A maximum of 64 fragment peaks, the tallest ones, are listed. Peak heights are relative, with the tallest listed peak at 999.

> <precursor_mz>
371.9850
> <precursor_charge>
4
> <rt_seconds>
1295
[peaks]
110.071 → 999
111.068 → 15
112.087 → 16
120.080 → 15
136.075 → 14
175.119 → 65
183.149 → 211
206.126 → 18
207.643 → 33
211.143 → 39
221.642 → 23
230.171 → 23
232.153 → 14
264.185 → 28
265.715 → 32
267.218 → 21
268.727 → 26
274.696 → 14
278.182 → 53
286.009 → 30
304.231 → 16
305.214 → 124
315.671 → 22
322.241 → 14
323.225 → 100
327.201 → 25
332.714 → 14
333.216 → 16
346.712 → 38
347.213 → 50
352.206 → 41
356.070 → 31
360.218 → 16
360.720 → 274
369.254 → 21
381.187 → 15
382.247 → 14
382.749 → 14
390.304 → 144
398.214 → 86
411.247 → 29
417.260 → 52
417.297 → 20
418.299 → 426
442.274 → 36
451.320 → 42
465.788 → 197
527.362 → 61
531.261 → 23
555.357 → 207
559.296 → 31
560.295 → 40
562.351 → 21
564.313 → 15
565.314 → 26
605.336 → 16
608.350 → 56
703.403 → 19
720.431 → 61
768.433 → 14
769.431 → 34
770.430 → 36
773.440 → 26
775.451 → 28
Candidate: (tmtpro)-HIPPWVK(tmtpro)
Estimated probability: 80%
Assigned peaks: H immonium = 110.07, b1++ = 221.64, b2++ = 278.18, tag ion = 305.21, y3-NH3++ = 360.22, y4++ = 417.26, b1 = 442.27, y1 = 451.32, y5++ = 465.79, a2 = 527.36, b2 = 555.36

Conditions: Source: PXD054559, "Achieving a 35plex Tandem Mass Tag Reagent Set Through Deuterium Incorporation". This sample is of Homo sapiens origin. Recorded for this sample: material: cells. The digest was prepared with trypsin. Fragmentation | HCD.